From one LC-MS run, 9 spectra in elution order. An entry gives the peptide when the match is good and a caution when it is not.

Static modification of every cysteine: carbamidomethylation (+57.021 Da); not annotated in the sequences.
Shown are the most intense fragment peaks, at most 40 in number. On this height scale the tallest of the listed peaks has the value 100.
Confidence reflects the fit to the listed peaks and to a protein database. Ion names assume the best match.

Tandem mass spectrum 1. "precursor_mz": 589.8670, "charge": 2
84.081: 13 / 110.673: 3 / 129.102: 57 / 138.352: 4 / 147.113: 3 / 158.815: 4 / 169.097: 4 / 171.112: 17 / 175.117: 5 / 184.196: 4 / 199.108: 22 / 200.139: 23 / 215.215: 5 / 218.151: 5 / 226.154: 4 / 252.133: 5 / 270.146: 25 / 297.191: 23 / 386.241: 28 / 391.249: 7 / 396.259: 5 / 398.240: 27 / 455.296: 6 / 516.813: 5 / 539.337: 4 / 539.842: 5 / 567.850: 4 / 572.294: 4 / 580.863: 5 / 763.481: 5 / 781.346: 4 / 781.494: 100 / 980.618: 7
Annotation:
147.113	y1 +K
218.151	y2 +A
386.241	y4 +PA
781.494	y8
391.249	y8^2
455.296	y9^2 +K
980.618	y10 +A
539.337	y11^2 +P
199.108	b2 +TP
270.146	b3 +A
398.240	b4 +K
516.813	b11^2
129.102	y1-H2O
200.139	y2-H2O
252.133	b3-H2O
171.112	a2
580.863	p-H2O^2
169.097	internal PA
226.154	internal KP
297.191	internal PAK
396.259	internal AKPV
84.081	imm. K-NH3
Potential peptides: {"TPAKPVAKPAAK": "confident"}
Precursor error: +1.0 ppm

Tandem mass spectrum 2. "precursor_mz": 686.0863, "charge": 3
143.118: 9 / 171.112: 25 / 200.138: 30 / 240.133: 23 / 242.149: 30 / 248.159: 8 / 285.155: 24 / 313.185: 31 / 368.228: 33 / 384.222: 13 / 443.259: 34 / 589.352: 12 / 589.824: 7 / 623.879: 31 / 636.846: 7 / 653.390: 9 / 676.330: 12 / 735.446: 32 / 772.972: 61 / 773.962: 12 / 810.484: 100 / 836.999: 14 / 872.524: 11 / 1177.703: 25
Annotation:
443.259	y4
810.484	y8
1177.703	y12
589.352	y12^2
653.390	y13^2 +K
772.972	y16^2 +PAA
836.999	y17^2 +K
872.524	y18^2 +A
171.112	b2 +VA
242.149	b3 +A
313.185	b4 +A
384.222	b5 +A
623.879	b14^2
143.118	a2
200.138	internal AK
240.133	internal PAA
285.155	internal AAAA
368.228	internal AAKP
Potential peptides: {"VAAAAKPAAKPAAKPAAKPAQK": "fairly confident"}
Precursor error: +2.6 ppm

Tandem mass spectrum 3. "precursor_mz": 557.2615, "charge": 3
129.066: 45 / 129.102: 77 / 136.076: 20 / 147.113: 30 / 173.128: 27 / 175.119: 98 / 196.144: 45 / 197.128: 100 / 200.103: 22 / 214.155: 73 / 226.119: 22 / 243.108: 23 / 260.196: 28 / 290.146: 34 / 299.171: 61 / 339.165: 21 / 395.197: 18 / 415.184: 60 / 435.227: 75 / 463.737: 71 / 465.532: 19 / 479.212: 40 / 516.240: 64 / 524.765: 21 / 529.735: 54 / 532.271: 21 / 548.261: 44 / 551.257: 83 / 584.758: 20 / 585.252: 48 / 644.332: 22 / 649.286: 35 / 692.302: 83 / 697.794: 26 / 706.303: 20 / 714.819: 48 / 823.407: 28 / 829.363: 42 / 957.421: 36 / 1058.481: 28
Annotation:
175.119	y1 +R
290.146	y2 +D
532.271	y4 +EL
692.302	y5 +C
829.363	y6 +H
415.184	y6^2
957.421	y8 +GA
479.212	y8^2
529.735	y9^2 +T
714.819	y12^2 +NQQ
584.758	y10-H2O^2
585.252	y10-NH3^2
649.286	y11-NH3^2
706.303	y12-NH3^2
339.165	b3-NH3
823.407	b8-H2O
214.155	a2
551.257	p-H2O^3
129.066	internal GA
243.108	internal NQ
Potential peptides: {"QINQQTGAHCELDR": "confident"}
Precursor error: -0.7 ppm

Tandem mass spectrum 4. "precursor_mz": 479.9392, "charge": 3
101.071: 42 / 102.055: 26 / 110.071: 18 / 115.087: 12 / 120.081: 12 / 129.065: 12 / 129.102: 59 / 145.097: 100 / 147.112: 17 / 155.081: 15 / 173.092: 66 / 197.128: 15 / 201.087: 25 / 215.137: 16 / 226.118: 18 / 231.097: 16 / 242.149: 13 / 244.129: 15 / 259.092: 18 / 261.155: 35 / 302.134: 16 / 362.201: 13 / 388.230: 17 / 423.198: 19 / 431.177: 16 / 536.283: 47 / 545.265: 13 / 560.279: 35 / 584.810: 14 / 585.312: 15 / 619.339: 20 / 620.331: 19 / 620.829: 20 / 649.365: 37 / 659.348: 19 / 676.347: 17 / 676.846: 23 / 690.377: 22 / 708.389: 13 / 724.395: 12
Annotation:
147.112	y1 +K
261.155	y2 +N
362.201	y3 +T
619.339	y6 +GTV
690.377	y7 +A
423.198	b4
536.283	b5 +I
649.365	b6 +I
129.102	y1-H2O
244.129	y2-NH3
173.092	y3-NH3^2
110.071	imm. H
Potential peptides: {"HADVIIVAGTVTNK": "confident"}
Precursor error: -2.1 ppm

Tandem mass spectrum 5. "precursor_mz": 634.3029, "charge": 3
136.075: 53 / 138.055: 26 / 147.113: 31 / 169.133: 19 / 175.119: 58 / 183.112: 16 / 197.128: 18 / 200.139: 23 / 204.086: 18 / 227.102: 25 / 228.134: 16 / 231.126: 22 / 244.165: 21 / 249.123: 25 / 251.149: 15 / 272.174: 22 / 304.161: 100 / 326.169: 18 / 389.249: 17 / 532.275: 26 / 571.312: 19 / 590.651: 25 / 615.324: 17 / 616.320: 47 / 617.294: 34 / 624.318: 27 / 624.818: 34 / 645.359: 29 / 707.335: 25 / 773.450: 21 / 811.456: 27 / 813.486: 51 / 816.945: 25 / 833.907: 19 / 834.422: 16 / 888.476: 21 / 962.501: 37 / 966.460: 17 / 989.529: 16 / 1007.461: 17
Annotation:
147.113	y1 +K
833.907	y14^2
616.320	y5-H2O
617.294	y5-NH3
136.075	imm. Y
Potential peptides: {"SM[+15.9949]GLEVYNKNDDLVCK": "tentative"}

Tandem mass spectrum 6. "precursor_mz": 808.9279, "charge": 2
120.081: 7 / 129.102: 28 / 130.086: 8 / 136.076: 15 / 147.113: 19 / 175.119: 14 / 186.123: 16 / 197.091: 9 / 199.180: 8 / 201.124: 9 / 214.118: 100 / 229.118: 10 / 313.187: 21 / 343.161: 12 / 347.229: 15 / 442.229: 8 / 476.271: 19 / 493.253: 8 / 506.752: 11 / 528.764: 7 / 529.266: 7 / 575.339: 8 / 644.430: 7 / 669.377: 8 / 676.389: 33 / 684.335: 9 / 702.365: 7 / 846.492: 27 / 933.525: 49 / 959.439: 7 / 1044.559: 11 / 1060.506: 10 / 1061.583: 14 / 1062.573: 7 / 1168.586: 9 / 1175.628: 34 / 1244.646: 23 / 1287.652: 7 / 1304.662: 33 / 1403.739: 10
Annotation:
147.113	y1 +K
347.229	y3 +TV
476.271	y4 +E
575.339	y5 +V
676.389	y6 +T
846.492	y8 +GI
933.525	y9 +S
1061.583	y10 +Q
1175.628	y11 +N
1304.662	y12 +E
1403.739	y13 +V
702.365	y13^2
214.118	b2 +VN
313.187	b3 +V
442.229	b4 +E
684.335	b6 +NQ
129.102	y1-H2O
130.086	y1-NH3
1044.559	y10-NH3
1287.652	y12-NH3
197.091	b2-NH3
186.123	a2
201.124	internal TV
229.118	internal VE
343.161	internal NVE
Potential peptides: {"VNVENQSGITVETVK": "confident"}
Precursor error: -0.3 ppm

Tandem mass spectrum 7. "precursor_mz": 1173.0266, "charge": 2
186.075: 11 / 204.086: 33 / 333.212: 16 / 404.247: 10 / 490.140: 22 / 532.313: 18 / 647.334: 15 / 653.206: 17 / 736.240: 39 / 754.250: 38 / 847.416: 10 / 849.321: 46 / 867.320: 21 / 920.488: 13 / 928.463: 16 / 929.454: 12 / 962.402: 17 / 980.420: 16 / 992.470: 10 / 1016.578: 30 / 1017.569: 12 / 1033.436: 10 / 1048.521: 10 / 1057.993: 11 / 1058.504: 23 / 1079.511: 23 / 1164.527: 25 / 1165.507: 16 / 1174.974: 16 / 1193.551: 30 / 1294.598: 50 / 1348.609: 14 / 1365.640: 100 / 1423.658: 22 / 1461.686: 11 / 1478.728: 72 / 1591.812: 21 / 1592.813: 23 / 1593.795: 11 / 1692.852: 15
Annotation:
333.212	y3 +SVK
404.247	y4 +A
532.313	y5 +Q
647.334	y6 +D
992.470	y9 +CGK
1079.511	y10 +S
1193.551	y11 +N
1294.598	y12 +T
1365.640	y13 +A
1478.728	y14 +I
1591.812	y15 +I
1692.852	y16 +T
928.463	y17^2 +Y
1057.993	y20^2 +SGD
490.140	b5
653.206	b6 +Y
754.250	b7 +T
867.320	b8 +I
980.420	b9 +I
1348.609	y13-NH3
1461.686	y14-NH3
736.240	b7-H2O
849.321	b8-H2O
962.402	b9-H2O
1033.436	b10-H2O
1164.527	p-NH3^2
1058.504	y20^2 13C
1592.813	y15 13C
Potential peptides: {"DDSGDYTIIATNSCGKDQASVK": "confident"}
Precursor error: -4.4 ppm

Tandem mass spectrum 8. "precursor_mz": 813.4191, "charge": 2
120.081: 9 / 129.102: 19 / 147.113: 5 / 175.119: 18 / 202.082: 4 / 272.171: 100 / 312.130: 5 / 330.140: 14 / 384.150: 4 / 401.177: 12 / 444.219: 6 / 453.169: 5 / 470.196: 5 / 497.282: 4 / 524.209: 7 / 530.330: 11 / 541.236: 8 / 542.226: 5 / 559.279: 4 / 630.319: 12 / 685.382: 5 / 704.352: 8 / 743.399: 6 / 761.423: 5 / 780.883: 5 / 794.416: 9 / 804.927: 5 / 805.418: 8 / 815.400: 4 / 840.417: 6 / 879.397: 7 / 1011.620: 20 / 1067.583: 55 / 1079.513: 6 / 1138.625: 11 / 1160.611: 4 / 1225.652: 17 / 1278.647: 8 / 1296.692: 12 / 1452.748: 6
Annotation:
175.119	y1 +R
272.171	y2 +P
559.279	y5 +ATD
630.319	y6 +A
743.399	y7 +I
1067.583	y10 +PNL
1138.625	y11 +A
1225.652	y12 +S
1296.692	y13 +A
202.082	b2 +NS
330.140	b3 +Q
401.177	b4 +A
312.130	b3-H2O
384.150	b4-NH3
470.196	b5-H2O
541.236	b6-H2O
Potential peptides: {"NSQASAPNLIAATDPR": "confident"}
Precursor error: +4.1 ppm

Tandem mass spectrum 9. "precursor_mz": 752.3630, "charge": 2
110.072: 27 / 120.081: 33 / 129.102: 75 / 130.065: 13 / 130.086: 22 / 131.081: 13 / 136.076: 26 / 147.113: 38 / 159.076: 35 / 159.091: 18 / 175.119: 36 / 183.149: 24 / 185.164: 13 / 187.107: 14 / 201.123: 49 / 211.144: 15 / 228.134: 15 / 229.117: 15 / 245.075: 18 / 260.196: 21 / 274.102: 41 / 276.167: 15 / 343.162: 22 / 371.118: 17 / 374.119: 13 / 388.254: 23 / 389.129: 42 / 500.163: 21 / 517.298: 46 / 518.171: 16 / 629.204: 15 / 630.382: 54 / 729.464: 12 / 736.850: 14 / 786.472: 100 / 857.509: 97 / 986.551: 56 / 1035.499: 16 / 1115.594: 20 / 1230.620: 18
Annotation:
147.113	y1 +K
260.196	y2 +L
388.254	y3 +Q
517.298	y4 +E
630.382	y5 +I
786.472	y7 +GV
857.509	y8 +A
986.551	y9 +E
1115.594	y10 +E
1230.620	y11 +D
159.076	b2 +TG
274.102	b3 +D
389.129	b4 +D
518.171	b5 +E
129.102	y1-H2O
130.086	y1-NH3
371.118	b4-H2O
500.163	b5-H2O
629.204	b6-H2O
131.081	a2
228.134	internal AGV
245.075	internal DE
374.119	internal DEE
Potential peptides: {"TGDDEEAGVIEQLK": "confident"}
Precursor error: +0.9 ppm

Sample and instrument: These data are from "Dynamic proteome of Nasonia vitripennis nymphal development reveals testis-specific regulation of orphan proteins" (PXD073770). Species: Nasonia vitripennis. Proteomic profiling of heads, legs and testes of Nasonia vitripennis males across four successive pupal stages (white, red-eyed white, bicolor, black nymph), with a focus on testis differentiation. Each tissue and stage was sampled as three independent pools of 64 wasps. The protease here was trypsin. Instrument | Q Exactive HF.